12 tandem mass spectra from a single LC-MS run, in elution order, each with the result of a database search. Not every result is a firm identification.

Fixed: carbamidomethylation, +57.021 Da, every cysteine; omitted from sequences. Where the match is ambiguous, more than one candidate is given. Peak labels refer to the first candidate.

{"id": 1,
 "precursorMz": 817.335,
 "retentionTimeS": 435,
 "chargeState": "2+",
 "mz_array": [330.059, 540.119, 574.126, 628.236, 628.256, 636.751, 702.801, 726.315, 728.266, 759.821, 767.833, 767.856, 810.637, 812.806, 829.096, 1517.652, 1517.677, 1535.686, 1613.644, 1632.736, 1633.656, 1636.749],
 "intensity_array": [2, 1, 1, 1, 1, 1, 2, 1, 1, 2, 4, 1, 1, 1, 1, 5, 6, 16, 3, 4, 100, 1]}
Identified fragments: 702.801 -> y12++; 1633.656 -> parent
Suggested sequence: NDKSEEEQSSSS[+79.9663]VK, 10%; alternatively NDKSEEEQSSS[+79.9663]SVK, 10%; alternatively NDKS[+79.9663]EEEQSSSSVK, 10%; alternatively NDKSEEEQSS[+79.9663]SSVK, 10%
Localization is not certain.

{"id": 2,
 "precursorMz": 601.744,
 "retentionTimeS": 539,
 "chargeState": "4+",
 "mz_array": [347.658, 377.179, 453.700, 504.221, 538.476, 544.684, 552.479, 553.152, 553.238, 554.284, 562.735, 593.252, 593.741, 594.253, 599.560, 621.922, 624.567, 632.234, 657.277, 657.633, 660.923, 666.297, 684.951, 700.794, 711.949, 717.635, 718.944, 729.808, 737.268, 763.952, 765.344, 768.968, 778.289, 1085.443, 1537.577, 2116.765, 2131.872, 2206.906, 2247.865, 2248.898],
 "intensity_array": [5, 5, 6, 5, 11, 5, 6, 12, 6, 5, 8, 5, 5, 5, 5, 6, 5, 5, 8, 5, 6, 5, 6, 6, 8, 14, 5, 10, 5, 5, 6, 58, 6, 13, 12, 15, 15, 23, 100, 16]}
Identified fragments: 377.179 -> y3; 453.700 -> b10++; 593.252 -> y5; 657.277 -> y12-H3PO4++; 700.794 -> y13-H3PO4++; 765.344 -> b16++; 768.968 -> y22+++; 778.289 -> y14++; 1537.577 -> y14-H2O; 2131.872 -> b22-H3PO4; 2206.906 -> y22-H3PO4; 2247.865 -> y21
Suggested sequence: VGPGNHGTEGSGGERHS[+79.9663]DTDSDR, 85%
Modifications: phosphorylation on S17
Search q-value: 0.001

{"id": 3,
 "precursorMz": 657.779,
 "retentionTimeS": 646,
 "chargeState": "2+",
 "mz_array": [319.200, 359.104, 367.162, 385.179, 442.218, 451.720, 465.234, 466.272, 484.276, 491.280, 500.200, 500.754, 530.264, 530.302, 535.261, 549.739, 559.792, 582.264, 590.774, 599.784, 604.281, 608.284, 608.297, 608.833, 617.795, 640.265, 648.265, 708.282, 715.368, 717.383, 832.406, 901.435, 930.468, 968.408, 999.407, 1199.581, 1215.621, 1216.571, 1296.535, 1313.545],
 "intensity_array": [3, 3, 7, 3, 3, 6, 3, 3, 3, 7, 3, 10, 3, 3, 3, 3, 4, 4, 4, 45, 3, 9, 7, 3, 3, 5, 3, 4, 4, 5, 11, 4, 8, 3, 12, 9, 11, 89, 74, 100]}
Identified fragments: 385.179 -> b4-H3PO4; 491.280 -> y4; 500.200 -> y8++; 500.754 -> y9-H3PO4++; 549.739 -> y9++; 832.406 -> y7; 901.435 -> y8-H3PO4; 999.407 -> y8
Suggested sequence: ESVS[+79.9663]PEDSEKK, 90%
Modifications: phosphorylation on S4
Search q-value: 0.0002

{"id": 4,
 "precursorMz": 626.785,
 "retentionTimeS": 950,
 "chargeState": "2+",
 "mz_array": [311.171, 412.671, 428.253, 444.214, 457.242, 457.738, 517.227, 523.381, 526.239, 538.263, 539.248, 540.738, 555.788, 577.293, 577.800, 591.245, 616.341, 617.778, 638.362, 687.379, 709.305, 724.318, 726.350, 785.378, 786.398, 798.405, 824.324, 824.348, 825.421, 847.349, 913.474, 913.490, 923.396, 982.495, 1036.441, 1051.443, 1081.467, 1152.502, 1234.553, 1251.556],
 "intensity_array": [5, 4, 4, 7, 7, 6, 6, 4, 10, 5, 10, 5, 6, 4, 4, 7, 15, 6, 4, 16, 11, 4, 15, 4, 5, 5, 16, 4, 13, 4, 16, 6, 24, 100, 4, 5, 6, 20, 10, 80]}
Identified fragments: 428.253 -> y5-NH3; 457.242 -> y11++; 539.248 -> b6-H3PO4; 540.738 -> y12++; 577.800 -> parent-H3PO4++; 616.341 -> y8; 617.778 -> parent-H2O++; 687.379 -> y9; 798.405 -> y10-H2O; 824.348 -> b11-H3PO4; 913.474 -> y11; 982.495 -> y12-H3PO4
Suggested sequence: ATS[+79.9663]PEAGGGGGALK, 90%
Modifications: phosphorylation on S3
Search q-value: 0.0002

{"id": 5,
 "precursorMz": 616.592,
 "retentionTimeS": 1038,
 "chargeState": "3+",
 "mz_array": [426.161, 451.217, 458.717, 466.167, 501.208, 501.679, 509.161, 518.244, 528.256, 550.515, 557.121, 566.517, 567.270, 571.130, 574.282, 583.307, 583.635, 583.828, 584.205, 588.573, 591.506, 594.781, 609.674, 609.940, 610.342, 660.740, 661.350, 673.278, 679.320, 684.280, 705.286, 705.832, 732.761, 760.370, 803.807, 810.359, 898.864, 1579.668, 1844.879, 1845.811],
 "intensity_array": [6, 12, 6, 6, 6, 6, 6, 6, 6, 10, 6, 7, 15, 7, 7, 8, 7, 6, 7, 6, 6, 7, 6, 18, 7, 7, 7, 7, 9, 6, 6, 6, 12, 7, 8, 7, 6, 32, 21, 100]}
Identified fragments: 451.217 -> y9-H3PO4++; 660.740 -> y12++; 732.761 -> y14++; 803.807 -> y16++; 1579.668 -> y17-H3PO4
Suggested sequence: VAAAAGSGPS[+79.9663]PPGS[+79.9663]PGHDR, 90%
Modifications: phosphorylation on S10 and phosphorylation on S14

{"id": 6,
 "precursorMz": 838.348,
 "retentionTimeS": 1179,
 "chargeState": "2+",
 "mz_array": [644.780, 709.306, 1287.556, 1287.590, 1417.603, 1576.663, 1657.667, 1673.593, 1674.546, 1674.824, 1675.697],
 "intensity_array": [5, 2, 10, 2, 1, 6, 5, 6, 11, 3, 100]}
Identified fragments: 1287.556 -> y9; 1675.697 -> parent
Suggested sequence: VCEPCY[+79.9663]EQLNRK, 60%

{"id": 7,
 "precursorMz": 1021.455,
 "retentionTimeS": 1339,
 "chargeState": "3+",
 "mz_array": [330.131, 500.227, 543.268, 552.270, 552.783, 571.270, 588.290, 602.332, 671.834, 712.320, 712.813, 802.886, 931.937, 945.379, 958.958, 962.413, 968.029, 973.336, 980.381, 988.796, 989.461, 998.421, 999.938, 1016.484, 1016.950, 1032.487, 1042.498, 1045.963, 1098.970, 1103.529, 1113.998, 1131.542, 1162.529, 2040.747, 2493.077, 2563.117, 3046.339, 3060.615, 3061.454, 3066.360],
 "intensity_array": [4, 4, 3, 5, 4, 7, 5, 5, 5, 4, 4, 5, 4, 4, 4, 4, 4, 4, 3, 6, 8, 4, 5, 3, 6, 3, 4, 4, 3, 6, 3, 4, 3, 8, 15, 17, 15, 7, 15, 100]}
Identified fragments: 500.227 -> b4; 543.268 -> y13-H2O++; 552.270 -> y13++; 571.270 -> b5; 671.834 -> y16++; 980.381 -> b9; 988.796 -> parent-H3PO4+++; 1032.487 -> y12; 1103.529 -> y13; 2563.117 -> y28
Suggested sequence: EELQANGS[+79.9663]APAADKEEPAAAGSGAASPSAAEK, 60%

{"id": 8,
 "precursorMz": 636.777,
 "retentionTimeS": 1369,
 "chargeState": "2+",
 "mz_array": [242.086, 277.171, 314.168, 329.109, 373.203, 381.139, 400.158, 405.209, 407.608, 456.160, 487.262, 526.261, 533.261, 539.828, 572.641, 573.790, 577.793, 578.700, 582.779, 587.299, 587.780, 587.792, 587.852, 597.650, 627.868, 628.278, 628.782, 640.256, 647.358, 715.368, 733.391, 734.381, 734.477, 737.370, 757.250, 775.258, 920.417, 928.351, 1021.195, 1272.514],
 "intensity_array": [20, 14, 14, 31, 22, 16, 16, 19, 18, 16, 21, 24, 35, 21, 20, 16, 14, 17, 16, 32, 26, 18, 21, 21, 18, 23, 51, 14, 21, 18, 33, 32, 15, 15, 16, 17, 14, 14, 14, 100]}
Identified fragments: 329.109 -> b4-H3PO4; 405.209 -> y3; 533.261 -> y4; 587.792 -> parent-H3PO4++; 715.368 -> y6-H2O; 733.391 -> y6
Suggested sequence: DSGS[+79.9663]ISLQETR, 60%; alternatively DSGSIS[+79.9663]LQETR, 15%; alternatively DS[+79.9663]GSISLQETR, 10%
Localization is not certain.

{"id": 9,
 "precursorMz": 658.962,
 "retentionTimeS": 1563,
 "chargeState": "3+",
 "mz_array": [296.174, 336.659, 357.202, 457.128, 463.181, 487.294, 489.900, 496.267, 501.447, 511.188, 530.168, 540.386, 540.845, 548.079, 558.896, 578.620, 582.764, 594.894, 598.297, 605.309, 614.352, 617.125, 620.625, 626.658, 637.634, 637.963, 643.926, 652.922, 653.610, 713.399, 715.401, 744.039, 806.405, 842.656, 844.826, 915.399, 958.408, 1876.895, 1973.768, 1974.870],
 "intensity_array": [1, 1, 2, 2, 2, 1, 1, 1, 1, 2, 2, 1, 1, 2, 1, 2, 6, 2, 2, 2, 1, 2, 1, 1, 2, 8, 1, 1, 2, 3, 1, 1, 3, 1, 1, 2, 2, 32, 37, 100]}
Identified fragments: 336.659 -> b5++; 357.202 -> y6++; 487.294 -> y4; 582.764 -> b9-H3PO4++; 637.634 -> parent-CH4SO+++; 713.399 -> y6; 915.399 -> b7-NH3; 1974.870 -> parent
Suggested sequence: RRDEDM[+15.9949]LYS[+79.9663]PELAQR, 55%

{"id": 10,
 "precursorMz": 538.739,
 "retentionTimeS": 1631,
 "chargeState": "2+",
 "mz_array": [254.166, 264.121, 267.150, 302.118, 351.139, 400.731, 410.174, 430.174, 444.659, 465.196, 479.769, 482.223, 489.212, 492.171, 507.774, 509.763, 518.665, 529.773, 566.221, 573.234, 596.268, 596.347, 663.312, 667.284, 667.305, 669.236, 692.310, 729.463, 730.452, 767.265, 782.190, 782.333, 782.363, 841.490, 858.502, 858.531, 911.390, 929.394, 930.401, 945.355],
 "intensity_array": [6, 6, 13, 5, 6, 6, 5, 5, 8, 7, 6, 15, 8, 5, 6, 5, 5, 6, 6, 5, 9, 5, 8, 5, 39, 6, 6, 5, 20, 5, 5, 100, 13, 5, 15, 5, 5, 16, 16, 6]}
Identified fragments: 267.150 -> a2; 410.174 -> b3; 465.196 -> y8++; 482.223 -> y4; 596.268 -> y5; 667.305 -> y6; 782.333 -> y7; 911.390 -> y8-H2O; 929.394 -> y8; 930.401 -> y8 M+1
Suggested sequence: FFDANYDGK, 99%
Modifications: none
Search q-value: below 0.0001

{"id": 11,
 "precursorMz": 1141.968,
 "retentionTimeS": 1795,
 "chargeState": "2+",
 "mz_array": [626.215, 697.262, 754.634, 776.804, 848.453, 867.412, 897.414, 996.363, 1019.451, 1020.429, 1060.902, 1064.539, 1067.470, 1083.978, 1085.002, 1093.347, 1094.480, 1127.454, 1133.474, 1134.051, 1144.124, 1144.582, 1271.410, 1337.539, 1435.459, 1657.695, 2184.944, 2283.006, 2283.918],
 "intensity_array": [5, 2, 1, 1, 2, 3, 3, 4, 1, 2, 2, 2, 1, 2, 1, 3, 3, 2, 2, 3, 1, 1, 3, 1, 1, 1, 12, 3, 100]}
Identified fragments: 626.215 -> b5; 697.262 -> b6; 848.453 -> y7; 996.363 -> b9; 1435.459 -> b14; 1657.695 -> y16
Suggested sequence: S[+79.9663]KSQDADSPGSS[+79.9663]GAPENLTFK, 15%; alternatively S[+79.9663]KSQDADSPGS[+79.9663]SGAPENLTFK, 15%; alternatively SKS[+79.9663]QDADSPGS[+79.9663]SGAPENLTFK, 10%; alternatively SKS[+79.9663]QDADSPGSS[+79.9663]GAPENLTFK, 10%
Localization is not certain.

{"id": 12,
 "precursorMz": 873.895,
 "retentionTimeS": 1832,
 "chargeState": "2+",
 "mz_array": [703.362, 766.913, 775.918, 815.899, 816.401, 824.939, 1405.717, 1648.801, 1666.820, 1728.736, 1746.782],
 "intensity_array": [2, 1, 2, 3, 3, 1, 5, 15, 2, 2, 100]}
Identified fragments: 703.362 -> y12++; 1405.717 -> y12; 1746.782 -> parent
Suggested sequence: SSS[+79.9663]PVTELASRS[+79.9663]PIR, 30%; alternatively S[+79.9663]SSPVTELASRS[+79.9663]PIR, 10%; alternatively SSS[+79.9663]PVTELAS[+79.9663]RSPIR, 5%
Localization is not certain.

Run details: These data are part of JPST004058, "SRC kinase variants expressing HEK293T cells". The sample analysed here came from Homo sapiens. Experimental condition: strain: HEK293T; material: cell lysate; extract: TiO2 phosphopeptide enrichment. Proteolysis was carried out with trypsin.